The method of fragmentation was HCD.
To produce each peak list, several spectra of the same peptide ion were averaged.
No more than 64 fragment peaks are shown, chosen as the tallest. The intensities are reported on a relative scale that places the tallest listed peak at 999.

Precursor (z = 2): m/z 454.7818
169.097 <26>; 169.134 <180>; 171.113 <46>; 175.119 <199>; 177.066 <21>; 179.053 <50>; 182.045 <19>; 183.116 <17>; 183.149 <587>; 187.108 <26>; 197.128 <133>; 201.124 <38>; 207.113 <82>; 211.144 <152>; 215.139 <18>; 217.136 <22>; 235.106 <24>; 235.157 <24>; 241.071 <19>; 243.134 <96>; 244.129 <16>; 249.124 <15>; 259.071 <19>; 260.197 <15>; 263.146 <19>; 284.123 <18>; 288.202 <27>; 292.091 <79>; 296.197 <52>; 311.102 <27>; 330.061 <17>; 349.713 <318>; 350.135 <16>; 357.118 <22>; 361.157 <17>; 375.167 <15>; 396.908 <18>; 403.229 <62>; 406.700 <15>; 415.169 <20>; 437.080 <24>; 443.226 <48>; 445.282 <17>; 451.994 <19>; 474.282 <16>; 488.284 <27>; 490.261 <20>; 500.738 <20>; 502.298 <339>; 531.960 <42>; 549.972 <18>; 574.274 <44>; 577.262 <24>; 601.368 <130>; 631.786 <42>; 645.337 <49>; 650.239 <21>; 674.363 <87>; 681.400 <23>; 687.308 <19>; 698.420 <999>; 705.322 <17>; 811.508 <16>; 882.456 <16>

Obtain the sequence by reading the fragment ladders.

The precursor ion (m/z 454.7818, charge 2+) has a neutral mass of 907.549 Da.

y series, C-terminal end first, starting from the mass of water plus a proton (19.018):
y1 175.119: +156.101 = R
y3 403.229: +228.110 = perhaps D + L/I, or E + V, or M + P (order unknown)
y4 502.298: +99.069 = V
y5 601.368: +99.070 = V
y6 698.420: +97.052 = P
y7 811.508: +113.088 = L/I
Whole peptide (MH+) minus the last y ion: 97.05 = P

That gives PLPVV[228.110 Da]R; these steps do not settle the rest. Each L may be isoleucine.

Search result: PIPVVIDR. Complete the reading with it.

228.110: ID, 228.111 by calculation
The whole peptide comes to 907.549 Da, against 907.549 measured.

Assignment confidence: 99%
Identified fragments: 169.13 (int(PV-CO)); 175.12 (y1); 183.15 (a2); 197.13 (int(PV)); 211.14 (b2); 296.20 (int(PVV)); 349.71 (y6++); 403.23 (y3); 502.30 (y4); 601.37 (y5); 698.42 (y6); 811.51 (y7)